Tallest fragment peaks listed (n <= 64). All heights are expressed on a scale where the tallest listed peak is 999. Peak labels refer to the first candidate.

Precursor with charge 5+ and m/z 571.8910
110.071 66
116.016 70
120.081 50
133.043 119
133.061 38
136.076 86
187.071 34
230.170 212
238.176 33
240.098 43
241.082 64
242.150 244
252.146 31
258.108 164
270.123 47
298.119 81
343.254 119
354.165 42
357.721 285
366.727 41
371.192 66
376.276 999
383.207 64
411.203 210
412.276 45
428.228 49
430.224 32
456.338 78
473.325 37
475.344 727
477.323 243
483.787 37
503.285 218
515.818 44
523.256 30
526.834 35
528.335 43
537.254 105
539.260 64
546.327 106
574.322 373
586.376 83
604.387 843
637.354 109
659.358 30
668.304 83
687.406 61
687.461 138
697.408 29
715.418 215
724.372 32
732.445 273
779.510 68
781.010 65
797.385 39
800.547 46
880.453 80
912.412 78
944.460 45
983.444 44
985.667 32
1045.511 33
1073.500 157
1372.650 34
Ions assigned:
y(1) +K[+229.1629]	376.276
y(2) +T	477.323
y(3) +C[+57.0215]	637.354
y(4) +C[+57.0215]	797.385
y(5) +D	912.412
y(6) +A	983.444
b(1) +[+229.1629]-L	343.254
b(2) +C[+57.0215]	503.285
b(3) +A	574.322
b(4) +I	687.406
b(13)(2+)	880.453
a(3)	546.327
internal-GELA	371.192
internal-PNLREN	724.372
imm C(cam)	133.043
imm Y	136.076
cleaved tag	230.170
Hits:
- [+229.1629]-LC[+57.0215]AIPNLRENYGELADC[+57.0215]C[+57.0215]TK[+229.1629] (99%)
Elemental formula: C115[13C]8H201N31[15N]2O38S3 | Monoisotopic mass: 2854.4182 Da | Mass error: +0.2 ppm | Bond coverage: 11 of 19 | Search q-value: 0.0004 | Taxon: Mus musculus | Measured neutral mass: 2854.419 Da | Order not shown by the fragments: P5-E13

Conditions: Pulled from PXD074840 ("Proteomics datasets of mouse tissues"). The sample originates from Mus musculus. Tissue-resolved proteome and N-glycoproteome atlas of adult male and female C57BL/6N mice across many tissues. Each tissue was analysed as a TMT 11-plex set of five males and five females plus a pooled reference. Recorded for this sample: strain: C57BL/6N; sex: male and female mixed in TMT set. enzyme=trypsin. Instrument and fragmentation method: Orbitrap Exploris 240, HCD.